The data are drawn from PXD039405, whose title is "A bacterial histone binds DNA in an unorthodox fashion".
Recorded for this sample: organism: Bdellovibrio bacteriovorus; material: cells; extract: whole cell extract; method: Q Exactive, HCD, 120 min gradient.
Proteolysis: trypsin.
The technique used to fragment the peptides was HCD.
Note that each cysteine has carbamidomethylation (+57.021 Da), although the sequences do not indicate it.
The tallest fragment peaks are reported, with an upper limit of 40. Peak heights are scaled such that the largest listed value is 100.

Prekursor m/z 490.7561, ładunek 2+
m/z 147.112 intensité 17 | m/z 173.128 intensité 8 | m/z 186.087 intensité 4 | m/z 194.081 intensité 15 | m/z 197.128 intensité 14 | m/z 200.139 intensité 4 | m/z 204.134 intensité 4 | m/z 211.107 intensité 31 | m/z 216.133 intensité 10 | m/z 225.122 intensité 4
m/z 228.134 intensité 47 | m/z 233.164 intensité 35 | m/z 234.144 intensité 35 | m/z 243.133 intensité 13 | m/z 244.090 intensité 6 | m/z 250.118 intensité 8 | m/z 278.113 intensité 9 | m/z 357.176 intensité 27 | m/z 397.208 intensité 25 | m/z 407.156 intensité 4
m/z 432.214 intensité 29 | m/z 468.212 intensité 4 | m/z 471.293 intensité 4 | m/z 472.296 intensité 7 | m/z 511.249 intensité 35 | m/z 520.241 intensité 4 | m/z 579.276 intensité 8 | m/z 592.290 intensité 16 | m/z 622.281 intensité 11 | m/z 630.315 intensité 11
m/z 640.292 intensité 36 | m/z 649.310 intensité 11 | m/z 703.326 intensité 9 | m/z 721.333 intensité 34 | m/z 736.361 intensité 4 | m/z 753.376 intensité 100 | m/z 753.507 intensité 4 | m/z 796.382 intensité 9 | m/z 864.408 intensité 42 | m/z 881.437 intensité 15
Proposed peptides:
#1 VQLENYSK, probability 0.99
Mass error: +0.2 ppm
Share of listed intensity explained: 71%
Bond coverage: 7 of 7
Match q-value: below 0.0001
Protein: histidine kinase (B9G79_07180, A0A1Z3N7E7)
Position in protein: 140-147
Organism: Bdellovibrio bacteriovorus
Observed mass: 979.498 Da
Order not shown by the fragments: none
Marked peaks: y1 = 147.11; y2 = 234.14; y3 = 397.21; y4 = 511.25; y5 = 640.29; y6 = 753.38; y7 = 881.44; b2 = 228.13; y2-H2O = 216.13; y5-H2O = 622.28; y7-NH3 = 864.41; y7-H2O++ = 432.21; b2-NH3 = 211.11; a2 = 200.14; internal-LE-H2O = 225.12; internal-LE = 243.13; internal-NY-CO = 250.12; internal-NY = 278.11; internal-LEN = 357.18; internal-ENY = 407.16; internal-LENY = 520.24